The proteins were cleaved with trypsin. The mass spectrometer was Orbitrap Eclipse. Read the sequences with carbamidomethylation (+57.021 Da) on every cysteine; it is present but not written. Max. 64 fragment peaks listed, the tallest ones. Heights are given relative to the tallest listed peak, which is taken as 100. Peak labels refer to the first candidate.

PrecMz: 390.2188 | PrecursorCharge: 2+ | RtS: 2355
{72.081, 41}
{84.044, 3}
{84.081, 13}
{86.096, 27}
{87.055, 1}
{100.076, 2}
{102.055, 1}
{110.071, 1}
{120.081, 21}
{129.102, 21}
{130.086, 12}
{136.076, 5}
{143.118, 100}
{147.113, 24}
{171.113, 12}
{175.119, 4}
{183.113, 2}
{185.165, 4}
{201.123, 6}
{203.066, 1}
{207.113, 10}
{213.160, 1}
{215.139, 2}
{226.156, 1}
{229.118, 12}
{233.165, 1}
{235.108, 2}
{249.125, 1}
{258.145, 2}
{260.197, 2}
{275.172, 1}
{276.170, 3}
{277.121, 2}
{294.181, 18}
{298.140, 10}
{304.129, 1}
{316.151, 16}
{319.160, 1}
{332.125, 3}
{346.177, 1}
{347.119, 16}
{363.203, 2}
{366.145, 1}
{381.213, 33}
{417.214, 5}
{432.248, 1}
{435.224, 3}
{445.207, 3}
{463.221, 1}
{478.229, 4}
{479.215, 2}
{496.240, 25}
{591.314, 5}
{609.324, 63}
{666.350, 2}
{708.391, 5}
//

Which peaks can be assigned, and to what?
72.081 = V immonium; 84.081 = K-NH3 immonium; 86.096 = L/I immonium; 120.081 = F immonium; 129.102 = y(1)-H2O; 130.086 = y(1)-NH3; 143.118 = a(2); 147.113 = y(1); 171.113 = b(2); 185.165 = int VL-CO; 201.123 = int LD-CO; 203.066 = int DS; 207.113 = int SF-CO; 213.160 = int VL; 229.118 = int LD; 235.108 = int SF; 276.170 = y(2)-H2O; 294.181 = y(2); 298.140 = int LDS-H2O; 316.151 = int LDS; 363.203 = y(3)-H2O; 381.213 = y(3); 463.221 = int LDSF; 478.229 = y(4)-H2O; 479.215 = y(4)-NH3; 496.240 = y(4); 591.314 = y(5)-H2O; 609.324 = y(5); 708.391 = y(6)

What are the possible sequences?
AVLDSFK
Confidence in the match: 0.99